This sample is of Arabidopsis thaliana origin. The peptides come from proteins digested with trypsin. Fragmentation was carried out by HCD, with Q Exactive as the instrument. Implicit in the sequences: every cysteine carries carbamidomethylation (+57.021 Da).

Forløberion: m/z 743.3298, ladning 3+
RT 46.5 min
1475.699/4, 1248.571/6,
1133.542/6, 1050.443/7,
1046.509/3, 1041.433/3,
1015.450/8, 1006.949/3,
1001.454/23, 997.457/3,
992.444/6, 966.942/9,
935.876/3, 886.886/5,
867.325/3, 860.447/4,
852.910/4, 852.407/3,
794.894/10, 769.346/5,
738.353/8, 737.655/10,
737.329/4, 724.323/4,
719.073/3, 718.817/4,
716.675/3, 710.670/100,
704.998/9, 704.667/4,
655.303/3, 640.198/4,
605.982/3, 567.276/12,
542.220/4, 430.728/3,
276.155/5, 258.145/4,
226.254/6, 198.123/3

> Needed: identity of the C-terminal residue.
Lysine, written K.

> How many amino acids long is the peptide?
21 residues in total.

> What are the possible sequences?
{"KS[+79.9663]GGDDIGGLDSGEGEREIEK": 0.99}

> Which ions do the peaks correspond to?
y2 +EK	276.155
y7	860.447
y7++	430.728
y9 +GE	1046.509
y10 +S	1133.542
y10++	567.276
y11 +D	1248.571
y14 +GGL	1475.699
y14++	738.353
y15++ +I	794.894
y16++ +D	852.407
y19++ +GGD	966.942
y20++ +S[+79.9663]	1050.443
b6	640.198
b9 +IGG	867.325
b20++	1041.433
y2-H2O	258.145
y20-H3PO4++	1001.454
b2-H3PO4	198.123
b6-H3PO4	542.220
b7-H3PO4	655.303
b9-H3PO4	769.346
b11-H3PO4	997.457
b20-H3PO4++	992.444
p-H3PO4+++	710.670
p-H2O+++	737.329
p-NH3+++	737.655
y16++ iso1	852.910

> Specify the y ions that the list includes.
y2, y7, y9, y10, y11, y14, y15, y16, y19 and y20.

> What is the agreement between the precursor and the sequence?
Theoretical m/z 743.3287; mass error +1.5 ppm.